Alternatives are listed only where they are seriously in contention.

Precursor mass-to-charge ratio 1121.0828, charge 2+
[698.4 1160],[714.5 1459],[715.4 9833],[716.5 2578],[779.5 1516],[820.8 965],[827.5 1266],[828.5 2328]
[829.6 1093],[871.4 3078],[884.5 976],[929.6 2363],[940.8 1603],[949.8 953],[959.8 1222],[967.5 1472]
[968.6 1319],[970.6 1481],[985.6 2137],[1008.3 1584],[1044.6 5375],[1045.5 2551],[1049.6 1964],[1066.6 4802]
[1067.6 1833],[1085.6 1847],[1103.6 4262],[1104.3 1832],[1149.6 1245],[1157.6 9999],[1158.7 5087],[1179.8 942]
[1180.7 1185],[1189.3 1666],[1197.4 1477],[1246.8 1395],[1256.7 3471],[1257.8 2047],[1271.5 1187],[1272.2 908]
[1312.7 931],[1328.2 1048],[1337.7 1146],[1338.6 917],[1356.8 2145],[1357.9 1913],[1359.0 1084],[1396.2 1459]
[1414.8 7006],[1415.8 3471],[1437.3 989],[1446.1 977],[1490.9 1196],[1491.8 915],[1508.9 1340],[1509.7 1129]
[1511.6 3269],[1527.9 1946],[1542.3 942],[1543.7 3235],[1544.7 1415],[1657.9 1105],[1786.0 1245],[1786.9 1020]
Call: QDVIELEGTVLDTLPNAMFK(+8)
Confidence in the match: firm
Modified residues: a heavy SILAC label on K20
Calculated monoisotopic mass: 2240.1490 Da
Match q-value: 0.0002
Source protein: Translation initiation factor IF-1 (infA, A6QJ70)
Taxon: Staphylococcus aureus
Order taken from the database: Q1-I4, E5-L6, P15-K20
Ion assignments:
  698.4 b6
  715.4 y6
  716.5 y6 M+1
  827.5 b7
  828.5 y7
  829.6 y7 M+1
  884.5 b8
  929.6 y8
  967.5 b9-H2O
  985.6 b9
  1044.6 y9
  1045.5 y9 M+1
  1066.6 b10-H2O
  1157.6 y10
  1158.7 y10 M+1
  1180.7 b11-NH3
  1256.7 y11
  1257.8 y11 M+1
  1312.7 b12
  1414.8 y13
  1415.8 y13 M+1
  1508.9 b14-H2O
  1543.7 y14
  1544.7 y14 M+1
  1786.0 y16
  1786.9 y16 M+1

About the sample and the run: The sample is from Staphylococcus aureus subsp. aureus str. Newman. The sample: strain: Newman; material: cells; medium: chemically defined medium without methionine; treatment: methionine addition after methionine deprivation; dose: 10 mM methionine. Cleavage enzyme: trypsin. Fragment tolerance: 0.5 m/z.